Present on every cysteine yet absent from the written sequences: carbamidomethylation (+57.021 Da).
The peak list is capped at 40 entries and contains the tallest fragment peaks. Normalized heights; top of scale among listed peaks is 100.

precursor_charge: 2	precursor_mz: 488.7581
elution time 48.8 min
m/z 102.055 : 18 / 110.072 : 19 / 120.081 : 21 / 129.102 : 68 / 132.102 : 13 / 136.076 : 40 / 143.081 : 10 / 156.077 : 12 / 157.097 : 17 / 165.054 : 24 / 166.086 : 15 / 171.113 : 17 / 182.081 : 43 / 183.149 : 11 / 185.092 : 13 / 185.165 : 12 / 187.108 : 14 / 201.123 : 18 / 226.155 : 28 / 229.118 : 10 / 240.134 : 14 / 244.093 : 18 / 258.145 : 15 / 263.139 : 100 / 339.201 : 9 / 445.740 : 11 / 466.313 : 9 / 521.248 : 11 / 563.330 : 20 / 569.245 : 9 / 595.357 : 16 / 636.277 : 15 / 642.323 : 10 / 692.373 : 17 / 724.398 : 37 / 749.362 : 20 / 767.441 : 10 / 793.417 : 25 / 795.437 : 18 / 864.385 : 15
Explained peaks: [(182.081, "y1"), (466.313, "b4"), (595.357, "b5"), (724.398, "b6"), (795.437, "b7"), (767.441, "a7"), (102.055, "immonium E"), (136.076, "immonium Y")]
Sequence: RLPVEEAY 0.95
Precursor mass error: -0.9 ppm
Intensity explained: 23%
Bond coverage: 4 of 7
From protein: Desmoplakin (DSP, P15924)
Residues: 2309-2316
Observed mass: 975.502 Da

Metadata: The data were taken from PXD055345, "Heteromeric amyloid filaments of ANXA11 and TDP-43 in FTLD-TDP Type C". Sampled organism(s): Homo sapiens. Experimental condition: material: prefrontal cortex, sarkosyl-insoluble filament extract; clinical group: FTLD-TDP type C; extract: sarkosyl-insoluble, chymotrypsin digest; fraction: 1. Proteins were proteolysed with chymotrypsin. Measured on Q Exactive Plus (HCD).